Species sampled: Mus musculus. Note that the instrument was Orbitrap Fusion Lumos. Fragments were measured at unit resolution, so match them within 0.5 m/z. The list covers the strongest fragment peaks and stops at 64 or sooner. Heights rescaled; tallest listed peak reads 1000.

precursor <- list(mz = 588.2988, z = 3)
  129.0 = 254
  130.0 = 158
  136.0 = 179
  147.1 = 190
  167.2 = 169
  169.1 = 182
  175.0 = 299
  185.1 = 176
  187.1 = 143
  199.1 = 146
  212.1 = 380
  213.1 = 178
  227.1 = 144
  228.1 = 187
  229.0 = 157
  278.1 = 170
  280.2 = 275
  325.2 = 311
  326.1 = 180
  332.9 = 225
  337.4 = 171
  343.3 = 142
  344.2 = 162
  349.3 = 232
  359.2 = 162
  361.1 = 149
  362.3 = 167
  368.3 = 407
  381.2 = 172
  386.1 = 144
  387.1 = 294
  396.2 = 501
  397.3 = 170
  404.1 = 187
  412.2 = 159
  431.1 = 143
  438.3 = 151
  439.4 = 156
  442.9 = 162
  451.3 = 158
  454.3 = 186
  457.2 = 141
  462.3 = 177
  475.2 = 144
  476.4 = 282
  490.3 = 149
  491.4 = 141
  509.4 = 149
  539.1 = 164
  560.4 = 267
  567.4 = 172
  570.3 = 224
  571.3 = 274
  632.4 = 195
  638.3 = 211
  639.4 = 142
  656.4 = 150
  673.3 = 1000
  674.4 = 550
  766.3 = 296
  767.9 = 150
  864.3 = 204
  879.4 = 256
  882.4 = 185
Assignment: S(ph)PLTQEQLIPNLAMK, 0.80 or SPLT(ph)QEQLIPNLAMK, 0.20
Too few site-determining ions to place the modification firmly.
Protein: E3 ubiquitin-protein ligase CHIP (Stub1, Q9WUD1); Location: 274-288; Species: Mus musculus
Ion assignments (first sequence):
  129.0 = 254 y1-H2O
  130.0 = 158 unassigned
  136.0 = 179 unassigned
  147.1 = 190 y1
  167.2 = 169 b2-H3PO4
  169.1 = 182 unassigned
  175.0 = 299 unassigned
  185.1 = 176 unassigned
  187.1 = 143 unassigned
  199.1 = 146 unassigned
  212.1 = 380 unassigned
  213.1 = 178 unassigned
  227.1 = 144 unassigned
  228.1 = 187 unassigned
  229.0 = 157 unassigned
  278.1 = 170 y2
  280.2 = 275 b3-H3PO4
  325.2 = 311 unassigned
  326.1 = 180 unassigned
  332.9 = 225 unassigned
  337.4 = 171 unassigned
  343.3 = 142 unassigned
  344.2 = 162 unassigned
  349.3 = 232 y3
  359.2 = 162 unassigned
  361.1 = 149 unassigned
  362.3 = 167 unassigned
  368.3 = 407 unassigned
  381.2 = 172 b4-H3PO4
  386.1 = 144 unassigned
  387.1 = 294 unassigned
  396.2 = 501 unassigned
  397.3 = 170 unassigned
  404.1 = 187 unassigned
  412.2 = 159 unassigned
  431.1 = 143 unassigned
  438.3 = 151 unassigned
  439.4 = 156 unassigned
  442.9 = 162 unassigned
  451.3 = 158 unassigned
  454.3 = 186 unassigned
  457.2 = 141 unassigned
  462.3 = 177 y4
  475.2 = 144 unassigned
  476.4 = 282 unassigned
  490.3 = 149 unassigned
  491.4 = 141 unassigned
  509.4 = 149 unassigned
  539.1 = 164 unassigned
  560.4 = 267 unassigned
  567.4 = 172 unassigned
  570.3 = 224 unassigned
  571.3 = 274 unassigned
  632.4 = 195 unassigned
  638.3 = 211 b6-H3PO4
  639.4 = 142 unassigned
  656.4 = 150 unassigned
  673.3 = 1000 y6
  674.4 = 550 y6 iso1
  766.3 = 296 b7-H3PO4
  767.9 = 150 unassigned
  864.3 = 204 b7
  879.4 = 256 b8-H3PO4
  882.4 = 185 unassigned